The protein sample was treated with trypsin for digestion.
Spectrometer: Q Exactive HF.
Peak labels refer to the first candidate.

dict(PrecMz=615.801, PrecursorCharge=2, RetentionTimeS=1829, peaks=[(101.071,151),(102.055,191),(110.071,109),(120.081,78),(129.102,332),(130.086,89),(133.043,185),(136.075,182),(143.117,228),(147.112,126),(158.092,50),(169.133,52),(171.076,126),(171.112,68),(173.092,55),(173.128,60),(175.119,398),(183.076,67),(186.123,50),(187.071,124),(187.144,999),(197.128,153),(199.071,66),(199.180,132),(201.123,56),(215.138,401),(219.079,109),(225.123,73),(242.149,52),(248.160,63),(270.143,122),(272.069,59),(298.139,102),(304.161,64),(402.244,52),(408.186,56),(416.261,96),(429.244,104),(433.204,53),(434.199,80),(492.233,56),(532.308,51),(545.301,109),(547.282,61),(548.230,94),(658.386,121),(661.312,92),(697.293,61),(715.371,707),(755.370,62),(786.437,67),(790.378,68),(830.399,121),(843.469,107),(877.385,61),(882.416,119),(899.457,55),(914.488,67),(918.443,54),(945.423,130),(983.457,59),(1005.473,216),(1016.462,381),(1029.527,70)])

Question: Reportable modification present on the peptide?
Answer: Negative.

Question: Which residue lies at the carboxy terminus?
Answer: Arginine, symbol R.

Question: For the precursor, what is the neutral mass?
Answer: 1229.587 Da, which is the difference m/z − 1.00728 multiplied by 2.

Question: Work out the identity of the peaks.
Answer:
- 175.119: y1 +R
- 434.199: y4 +SGD
- 547.282: y5 +L
- 715.371: y7 +PA
- 830.399: y8 +D
- 945.423: y9 +D
- 1016.462: y10 +A
- 215.138: b2 +TL
- 158.092: y1-NH3
- 197.128: b2-H2O
- 187.144: a2
- 173.128: internal LS-CO
- 187.071: internal AD
- 201.123: internal LS

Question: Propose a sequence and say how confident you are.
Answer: {"TLADDPALSGDR": "99%"}

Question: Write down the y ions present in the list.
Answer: y1, y4, y5, y7, y8, y9 and y10.

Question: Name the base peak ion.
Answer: m/z 187.144 represents a2, namely the first 2 residues (TL), charge 1+, minus CO.

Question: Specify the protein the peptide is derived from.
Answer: E3 ubiquitin-protein ligase XIAP-like (LOC116293821, A0A6P8HN91, Actinia tenebrosa), residues 285 to 296.

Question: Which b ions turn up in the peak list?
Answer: b2.